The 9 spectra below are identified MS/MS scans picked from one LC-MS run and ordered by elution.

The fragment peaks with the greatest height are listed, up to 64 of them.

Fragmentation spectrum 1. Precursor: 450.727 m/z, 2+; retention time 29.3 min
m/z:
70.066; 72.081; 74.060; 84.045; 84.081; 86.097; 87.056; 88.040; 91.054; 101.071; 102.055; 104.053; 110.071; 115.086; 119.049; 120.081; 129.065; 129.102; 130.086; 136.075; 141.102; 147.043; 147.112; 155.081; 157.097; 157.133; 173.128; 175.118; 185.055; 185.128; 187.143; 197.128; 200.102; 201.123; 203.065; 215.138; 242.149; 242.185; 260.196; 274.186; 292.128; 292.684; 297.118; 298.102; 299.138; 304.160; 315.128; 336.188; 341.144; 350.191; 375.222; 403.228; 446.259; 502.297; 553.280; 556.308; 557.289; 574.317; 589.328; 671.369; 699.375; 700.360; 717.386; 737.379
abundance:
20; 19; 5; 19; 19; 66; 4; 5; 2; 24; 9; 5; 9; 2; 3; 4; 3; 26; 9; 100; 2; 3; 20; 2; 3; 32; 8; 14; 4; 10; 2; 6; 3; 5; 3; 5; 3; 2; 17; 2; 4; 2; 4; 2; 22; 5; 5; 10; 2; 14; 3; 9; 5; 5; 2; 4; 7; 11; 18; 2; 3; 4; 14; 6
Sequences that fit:
  YYQADLK (secure, 99%)
Explained intensity: 57%
Backbone bonds with an ion: 6 of 6
Source protein: Leukocyte elastase inhibitor (SERPINB1, A0A671VW89)
Protein's organism: Sparus aurata
Order not shown by the fragments: none
Assigned peaks:
- imm Q-17, 84.05
- imm K-17, 84.08
- imm L/I, 86.10
- imm D, 88.04
- imm Q, 101.07
- y1-18, 129.10
- y1-17, 130.09
- imm Y, 136.08
- y1, 147.11
- int. QA, 200.10
- y2-18, 242.19
- y2, 260.20
- int. YQ, 292.13
- a2, 299.14
- int. QAD, 315.13
- y3, 375.22
- y4, 446.26
- y5-18, 556.31
- y5-17, 557.29
- y5, 574.32
- y6, 737.38
Probable second peptide in the scan: ALQSVVER [z=2] - y1 175.12, b2 185.13, y2 304.16, y3 403.23, y4 502.30, y5 589.33, y6 717.39

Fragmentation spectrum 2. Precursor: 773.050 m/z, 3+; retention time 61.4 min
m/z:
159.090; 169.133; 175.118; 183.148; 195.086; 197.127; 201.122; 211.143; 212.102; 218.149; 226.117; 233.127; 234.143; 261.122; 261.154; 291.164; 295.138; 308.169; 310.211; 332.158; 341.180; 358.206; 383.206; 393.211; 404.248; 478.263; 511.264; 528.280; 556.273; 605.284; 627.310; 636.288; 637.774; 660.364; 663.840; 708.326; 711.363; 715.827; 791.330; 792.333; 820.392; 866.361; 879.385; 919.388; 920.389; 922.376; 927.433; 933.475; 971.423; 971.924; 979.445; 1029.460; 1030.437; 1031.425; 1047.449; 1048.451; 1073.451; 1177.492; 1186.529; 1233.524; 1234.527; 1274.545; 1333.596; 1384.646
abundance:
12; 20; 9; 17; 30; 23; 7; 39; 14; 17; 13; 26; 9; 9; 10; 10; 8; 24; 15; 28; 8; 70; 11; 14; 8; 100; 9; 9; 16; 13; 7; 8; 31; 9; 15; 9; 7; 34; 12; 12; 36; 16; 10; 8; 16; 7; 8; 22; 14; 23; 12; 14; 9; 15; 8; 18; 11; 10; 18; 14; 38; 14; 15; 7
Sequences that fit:
  KPVEQESEQDTLIC(cam)QQLGSK (probable, 90%)
Explained intensity: 11%
Backbone bonds with an ion: 9 of 19
Source protein: ubiquitinyl hydrolase 1 (USP19, A0A671VAZ6)
Protein's organism: Sparus aurata
Order not shown by the fragments: K1-E6, S7-E8, Q9-T11, S19-K20
Assigned peaks:
- y2, 234.14
- y3, 291.16
- y4, 404.25
- b11^2+, 636.29
- y6, 660.36
- b6, 711.36
- y7, 820.39
- b8, 927.43
- y8, 933.48
- b12, 1384.65
Probable second peptide in the scan: IPVWQQAC(cam)SDPNK [z=2] - b2 211.14, y2 261.15, b3 310.21, y3 358.21, y7 791.33, y8 919.39, y9 1047.45, y10 1233.52

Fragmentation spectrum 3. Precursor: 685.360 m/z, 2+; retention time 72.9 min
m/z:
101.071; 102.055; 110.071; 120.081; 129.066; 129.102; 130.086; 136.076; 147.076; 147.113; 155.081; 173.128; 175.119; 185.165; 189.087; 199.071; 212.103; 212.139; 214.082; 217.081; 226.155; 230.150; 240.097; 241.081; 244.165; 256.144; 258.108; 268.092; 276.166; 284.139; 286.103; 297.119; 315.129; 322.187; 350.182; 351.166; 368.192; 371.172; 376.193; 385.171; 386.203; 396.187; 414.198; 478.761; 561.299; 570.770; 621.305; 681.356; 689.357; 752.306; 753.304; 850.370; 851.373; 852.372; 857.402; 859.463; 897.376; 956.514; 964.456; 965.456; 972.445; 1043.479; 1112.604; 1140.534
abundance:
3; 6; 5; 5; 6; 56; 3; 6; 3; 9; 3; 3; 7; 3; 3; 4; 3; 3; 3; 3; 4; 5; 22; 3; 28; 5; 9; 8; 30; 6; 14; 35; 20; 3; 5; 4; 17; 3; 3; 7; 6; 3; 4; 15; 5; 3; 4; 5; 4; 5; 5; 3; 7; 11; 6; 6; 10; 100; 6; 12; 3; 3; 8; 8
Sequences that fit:
  EQGVPGLQGIDTR (secure, 99%)
Explained intensity: 50%
Backbone bonds with an ion: 8 of 12
Source protein: Multifunctional protein CAD (CAD, A0A671UBA5)
Protein's organism: Sparus aurata
Order not shown by the fragments: E1-Q2, G6-L7, G9-D11
Assigned peaks:
- imm Q, 101.07
- a1, 102.06
- int. PG, 155.08
- y1, 175.12
- int. DT-28, 189.09
- int. DT-18, 199.07
- int. DT, 217.08
- b2-18, 240.10
- b2-17, 241.08
- b2, 258.11
- y2, 276.17
- b3-18, 297.12
- b3, 315.13
- a4, 386.20
- b4-18, 396.19
- b4, 414.20
- y9^2+, 478.76
- y5, 561.30
- b7, 681.36
- y6, 689.36
- y8, 859.46
- y9, 956.51
- y11, 1112.60

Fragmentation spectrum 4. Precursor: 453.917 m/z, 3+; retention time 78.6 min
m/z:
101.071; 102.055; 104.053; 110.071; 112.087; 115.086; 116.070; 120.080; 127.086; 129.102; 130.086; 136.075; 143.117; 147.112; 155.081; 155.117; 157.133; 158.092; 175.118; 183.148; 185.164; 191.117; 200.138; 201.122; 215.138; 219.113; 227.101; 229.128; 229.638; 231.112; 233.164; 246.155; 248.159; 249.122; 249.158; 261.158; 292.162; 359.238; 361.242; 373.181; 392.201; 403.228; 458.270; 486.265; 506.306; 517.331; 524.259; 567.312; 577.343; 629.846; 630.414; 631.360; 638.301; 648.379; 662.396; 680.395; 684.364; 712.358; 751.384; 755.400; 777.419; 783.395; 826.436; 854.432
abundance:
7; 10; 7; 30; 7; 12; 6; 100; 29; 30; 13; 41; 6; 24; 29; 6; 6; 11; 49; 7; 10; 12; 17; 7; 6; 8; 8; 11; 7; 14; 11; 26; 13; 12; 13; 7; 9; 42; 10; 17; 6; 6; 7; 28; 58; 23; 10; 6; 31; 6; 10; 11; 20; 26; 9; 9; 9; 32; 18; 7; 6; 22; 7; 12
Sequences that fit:
  TDRLPEAAFLAR (secure, 99%)
Explained intensity: 55%
Backbone bonds with an ion: 10 of 11
Source protein: Coatomer subunit beta' (LOC115572341, A0A671W6E6)
Protein's organism: Sparus aurata
Order not shown by the fragments: D2-R3
Assigned peaks:
- imm E, 102.06
- imm R-17, 112.09
- imm F, 120.08
- y1-17, 158.09
- y1, 175.12
- int. AF-28, 191.12
- int. AF, 219.11
- int. PE, 227.10
- y2-17, 229.13
- int. FL-28, 233.16
- y2, 246.16
- int. FL, 261.16
- b5^2+, 292.16
- y3, 359.24
- b3, 373.18
- b7^2+, 392.20
- a4, 458.27
- b4, 486.27
- y4, 506.31
- y5, 577.34
- y11^2+, 629.85
- y6, 648.38
- a6, 684.36
- b6, 712.36
- a7, 755.40
- y7, 777.42
- b7, 783.40
- a8, 826.44
- b8, 854.43

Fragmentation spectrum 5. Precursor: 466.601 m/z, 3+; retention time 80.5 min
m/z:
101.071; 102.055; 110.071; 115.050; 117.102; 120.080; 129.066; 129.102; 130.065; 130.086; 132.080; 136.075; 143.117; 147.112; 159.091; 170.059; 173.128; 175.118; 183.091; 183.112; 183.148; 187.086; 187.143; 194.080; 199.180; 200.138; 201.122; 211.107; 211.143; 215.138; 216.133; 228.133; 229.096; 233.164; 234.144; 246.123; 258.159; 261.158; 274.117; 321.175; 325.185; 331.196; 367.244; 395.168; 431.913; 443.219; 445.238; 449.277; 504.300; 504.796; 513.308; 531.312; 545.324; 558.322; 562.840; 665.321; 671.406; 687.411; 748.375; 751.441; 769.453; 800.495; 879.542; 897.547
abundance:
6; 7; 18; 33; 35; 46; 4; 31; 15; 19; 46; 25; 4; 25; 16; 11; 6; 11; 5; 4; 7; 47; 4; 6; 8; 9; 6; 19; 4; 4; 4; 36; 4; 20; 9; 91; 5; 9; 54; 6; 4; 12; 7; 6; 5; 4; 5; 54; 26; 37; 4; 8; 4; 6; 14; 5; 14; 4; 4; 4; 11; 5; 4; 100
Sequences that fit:
  SWVQPLRPLSSK (secure, 99%)
Explained intensity: 56%
Backbone bonds with an ion: 9 of 11
Source protein: Tripeptidyl-peptidase 2 (TPP2, A0A671TKE1)
Protein's organism: Sparus aurata
Order not shown by the fragments: S1-W2, P8-L9
Assigned peaks:
- imm Q, 101.07
- y1-18, 129.10
- y1-17, 130.09
- y1, 147.11
- imm W, 159.09
- int. LS-28, 173.13
- int. LS-18, 183.11
- int. PL-28, 183.15
- int. VQ-28, 200.14
- int. LS, 201.12
- int. PL, 211.14
- y2-18, 216.13
- int. VQ, 228.13
- y2, 234.14
- a2, 246.12
- b2, 274.12
- y3, 321.18
- int. VQP, 325.19
- int. PLR, 367.24
- y8^2+, 449.28
- y9-18^2+, 504.30
- y9-17^2+, 504.80
- y9^2+, 513.31
- y5, 531.31
- y10^2+, 562.84
- y6, 687.41
- y7, 800.50
- y8-18, 879.54
- y8, 897.55

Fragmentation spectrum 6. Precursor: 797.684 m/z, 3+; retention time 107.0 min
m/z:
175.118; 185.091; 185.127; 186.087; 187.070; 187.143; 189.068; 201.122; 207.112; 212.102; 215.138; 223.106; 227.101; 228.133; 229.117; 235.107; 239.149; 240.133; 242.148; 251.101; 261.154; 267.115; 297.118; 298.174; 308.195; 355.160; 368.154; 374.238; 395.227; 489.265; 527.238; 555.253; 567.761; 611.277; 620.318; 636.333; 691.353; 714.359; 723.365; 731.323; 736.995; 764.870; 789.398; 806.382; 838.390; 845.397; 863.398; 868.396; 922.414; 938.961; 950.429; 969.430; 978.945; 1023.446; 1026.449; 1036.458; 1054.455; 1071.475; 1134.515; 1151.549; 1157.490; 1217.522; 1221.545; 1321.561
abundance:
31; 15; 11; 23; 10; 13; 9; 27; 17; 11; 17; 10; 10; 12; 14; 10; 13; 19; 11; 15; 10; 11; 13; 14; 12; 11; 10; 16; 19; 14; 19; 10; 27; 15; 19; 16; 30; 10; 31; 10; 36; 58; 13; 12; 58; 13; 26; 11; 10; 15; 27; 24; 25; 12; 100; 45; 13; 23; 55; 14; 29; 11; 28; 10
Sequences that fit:
  QKWEQGQADYMGMDSFDNIK (probable, 90%)
Explained intensity: 32%
Backbone bonds with an ion: 9 of 19
Source protein: glycogenin glucosyltransferase (GYG1, A0A671XNK9)
Protein's organism: Sparus aurata
Order not shown by the fragments: Q1-D9, N18-K20
Assigned peaks:
- b2-18, 239.15
- b2-17, 240.13
- y3, 374.24
- y4, 489.27
- b9-18^2+, 527.24
- b4-17, 555.25
- y5, 636.33
- y6, 723.37
- y7, 838.39
- b7-17, 868.40
- y8, 969.43
- y9, 1026.45
- b9-17, 1054.46
- b9, 1071.48
- y10, 1157.49
- b10-17, 1217.52

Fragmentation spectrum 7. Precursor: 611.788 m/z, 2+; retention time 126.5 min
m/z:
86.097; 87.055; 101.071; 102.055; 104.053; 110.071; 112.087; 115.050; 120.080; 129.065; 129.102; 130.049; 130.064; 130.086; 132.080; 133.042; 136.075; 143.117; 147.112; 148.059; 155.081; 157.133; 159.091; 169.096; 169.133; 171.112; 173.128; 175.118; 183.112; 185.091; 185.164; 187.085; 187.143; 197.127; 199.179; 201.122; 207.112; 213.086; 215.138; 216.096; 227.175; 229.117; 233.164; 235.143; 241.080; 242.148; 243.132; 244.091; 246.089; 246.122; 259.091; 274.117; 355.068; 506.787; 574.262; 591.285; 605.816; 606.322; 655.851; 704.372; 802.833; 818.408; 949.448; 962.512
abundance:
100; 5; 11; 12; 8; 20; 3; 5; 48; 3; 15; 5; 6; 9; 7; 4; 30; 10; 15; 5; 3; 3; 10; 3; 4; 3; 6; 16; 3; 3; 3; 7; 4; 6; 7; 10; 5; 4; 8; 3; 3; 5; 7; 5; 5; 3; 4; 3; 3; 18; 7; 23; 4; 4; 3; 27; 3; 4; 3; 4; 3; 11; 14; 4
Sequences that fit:
  SWMNLPGFDR (secure, 99%)
Explained intensity: 49%
Backbone bonds with an ion: 5 of 9
Source protein: E3 ubiquitin-protein ligase (LOC115584388, A0A671XR32)
Protein's organism: Sparus aurata
Order not shown by the fragments: S1-W2, P6-D9
Assigned peaks:
- imm L/I, 86.10
- imm N, 87.06
- imm M, 104.05
- imm R-17, 112.09
- imm F, 120.08
- int. PG, 155.08
- imm W, 159.09
- y1, 175.12
- int. MN, 246.09
- a2, 246.12
- b2, 274.12
- y5-17, 574.26
- y5, 591.29
- y6, 704.37
- y7, 818.41
- y8, 949.45

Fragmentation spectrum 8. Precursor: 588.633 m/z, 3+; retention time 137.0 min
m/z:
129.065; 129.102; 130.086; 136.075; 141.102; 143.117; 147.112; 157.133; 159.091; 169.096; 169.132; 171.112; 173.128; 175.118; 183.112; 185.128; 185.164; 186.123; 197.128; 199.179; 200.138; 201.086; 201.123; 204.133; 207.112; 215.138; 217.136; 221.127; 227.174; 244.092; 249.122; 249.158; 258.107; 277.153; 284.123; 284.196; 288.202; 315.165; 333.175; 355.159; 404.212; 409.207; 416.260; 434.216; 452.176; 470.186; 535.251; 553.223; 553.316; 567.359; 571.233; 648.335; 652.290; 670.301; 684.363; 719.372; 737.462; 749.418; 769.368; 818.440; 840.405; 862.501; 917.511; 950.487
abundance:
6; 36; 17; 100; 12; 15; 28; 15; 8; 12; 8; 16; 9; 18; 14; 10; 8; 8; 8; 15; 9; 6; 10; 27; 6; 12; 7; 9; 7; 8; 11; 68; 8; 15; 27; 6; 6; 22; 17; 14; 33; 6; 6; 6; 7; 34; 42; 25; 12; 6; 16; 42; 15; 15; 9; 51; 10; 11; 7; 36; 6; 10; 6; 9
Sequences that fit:
  LYPADADTVVAIMAEGK (secure, 99%)
Explained intensity: 72%
Backbone bonds with an ion: 10 of 16
Source protein: Malignant T-cell-amplified sequence (MCTS2, A0A671WDS0)
Protein's organism: Sparus aurata
Order not shown by the fragments: L1-Y2, P3-T8
Assigned peaks:
- y1-18, 129.10
- y1-17, 130.09
- imm Y, 136.08
- int. PA-28, 141.10
- int. VA-28, 143.12
- y1, 147.11
- int. AI-28, 157.13
- int. PA, 169.10
- int. VA, 171.11
- int. TV-28, 173.13
- int. TV-18, 183.11
- int. AI, 185.13
- y2-18, 186.12
- int. AE, 201.09
- int. TV, 201.12
- y2, 204.13
- a2, 249.16
- int. ADA, 258.11
- b2, 277.15
- int. PAD, 284.12
- int. VAI, 284.20
- y3-18, 315.17
- y3, 333.18
- int. PADA, 355.16
- y4, 404.21
- int. PADAD, 470.19
- y5, 535.25
- int. PADADT, 571.23
- y6, 648.34
- y7, 719.37
- y8, 818.44
- y9, 917.51

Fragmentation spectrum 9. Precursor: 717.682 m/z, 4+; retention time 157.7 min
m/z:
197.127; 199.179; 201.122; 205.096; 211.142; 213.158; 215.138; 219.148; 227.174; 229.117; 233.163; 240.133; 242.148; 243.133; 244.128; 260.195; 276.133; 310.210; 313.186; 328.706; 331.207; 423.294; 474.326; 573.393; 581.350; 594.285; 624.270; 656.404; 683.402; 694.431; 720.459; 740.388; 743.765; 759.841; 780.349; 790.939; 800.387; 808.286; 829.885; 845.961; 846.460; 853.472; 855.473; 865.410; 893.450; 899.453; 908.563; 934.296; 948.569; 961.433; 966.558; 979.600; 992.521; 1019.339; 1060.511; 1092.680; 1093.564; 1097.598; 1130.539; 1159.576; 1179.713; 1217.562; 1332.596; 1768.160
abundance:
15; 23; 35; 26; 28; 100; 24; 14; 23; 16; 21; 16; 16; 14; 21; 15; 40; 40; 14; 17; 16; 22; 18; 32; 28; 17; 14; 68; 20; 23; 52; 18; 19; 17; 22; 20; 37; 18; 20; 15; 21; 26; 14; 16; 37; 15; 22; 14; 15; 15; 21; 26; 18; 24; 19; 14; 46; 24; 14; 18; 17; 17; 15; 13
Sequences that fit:
  VLVPLVLLQALQSEGQSLATLLHLGVR (probable, 90%)
Explained intensity: 25%
Backbone bonds with an ion: 9 of 26
Source protein: BCL2 like 13 (bcl2l13, A0A671UDI9)
Protein's organism: Sparus aurata
Order not shown by the fragments: V1-L2, V3-Q12, S13-Q16, T20-L21, H23-L24, G25-R27
Assigned peaks:
- b2, 213.16
- int. LVP, 310.21
- int. LQA, 313.19
- y3, 331.21
- int. LVPL, 423.29
- y5, 581.35
- y6, 694.43
- y15^2+, 790.94
- y16-18^2+, 845.96
- y16-17^2+, 846.46
- y8, 908.56
- y9, 979.60
- y10, 1092.68
- y11, 1179.71
Probable second peptide in the scan: EKVEGELRDIC(cam)DDVLMLLDDHLIK [z=4] - y2 260.20, y6 740.39, y7 853.47, y8 966.56, y9 1097.60

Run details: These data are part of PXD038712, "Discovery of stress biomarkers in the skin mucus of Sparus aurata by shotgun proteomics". Sample from Sparus aurata. Recorded for this sample: material: skin mucus; treatment: hypoxia. Enzymatic digestion was performed using trypsin. The spectra were recorded on Q Exactive.